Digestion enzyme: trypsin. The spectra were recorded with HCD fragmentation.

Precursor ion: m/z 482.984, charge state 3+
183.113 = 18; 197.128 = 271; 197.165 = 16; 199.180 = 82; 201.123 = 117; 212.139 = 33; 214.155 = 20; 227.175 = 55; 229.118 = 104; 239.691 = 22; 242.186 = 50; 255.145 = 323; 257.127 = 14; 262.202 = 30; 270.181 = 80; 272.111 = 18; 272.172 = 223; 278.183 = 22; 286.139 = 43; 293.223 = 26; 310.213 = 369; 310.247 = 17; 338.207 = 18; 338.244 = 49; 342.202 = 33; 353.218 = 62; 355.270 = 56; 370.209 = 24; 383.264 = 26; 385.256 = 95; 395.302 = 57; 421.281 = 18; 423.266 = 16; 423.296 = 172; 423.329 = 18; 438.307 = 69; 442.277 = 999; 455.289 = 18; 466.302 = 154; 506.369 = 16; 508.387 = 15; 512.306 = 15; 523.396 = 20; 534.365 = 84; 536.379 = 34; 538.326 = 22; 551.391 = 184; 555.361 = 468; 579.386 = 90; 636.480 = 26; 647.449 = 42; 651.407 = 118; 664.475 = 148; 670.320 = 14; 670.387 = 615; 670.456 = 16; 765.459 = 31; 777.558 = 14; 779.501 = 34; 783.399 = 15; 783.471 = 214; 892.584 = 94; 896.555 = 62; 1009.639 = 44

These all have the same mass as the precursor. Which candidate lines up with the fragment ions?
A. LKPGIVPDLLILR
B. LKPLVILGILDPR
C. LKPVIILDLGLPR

C, which is LKPVIILDLGLPR. b and y ions with a match: 1 for A, 8 for B and 15 for C.

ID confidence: 99%
Matched peaks: 272.172 (y2), 385.256 (y3), 442.277 (y4), 555.361 (y5), 278.183 (y5(2+)), 670.387 (y6), 783.471 (y7), 896.555 (y8), 1009.639 (y9), 242.186 (b2), 438.307 (b4), 551.391 (b5), 664.475 (b6), 777.558 (b7), 892.584 (b8), 255.145 (y2-17), 765.459 (y7-18), 421.281 (b4-17), 534.365 (b5-17), 647.449 (b6-17), 579.386 (b11-18(2+)), 523.396 (a5), 636.480 (a6), 197.128 (PV internal), 199.180 (II-28 internal), 201.123 (LD-28 internal), 227.175 (II internal), 229.118 (LD internal), 286.139 (DLG internal), 310.213 (PVI internal), 342.202 (ILD internal), 423.296 (PVII internal), 455.289 (IILD internal), 536.379 (PVIIL internal), 651.407 (PVIILD internal)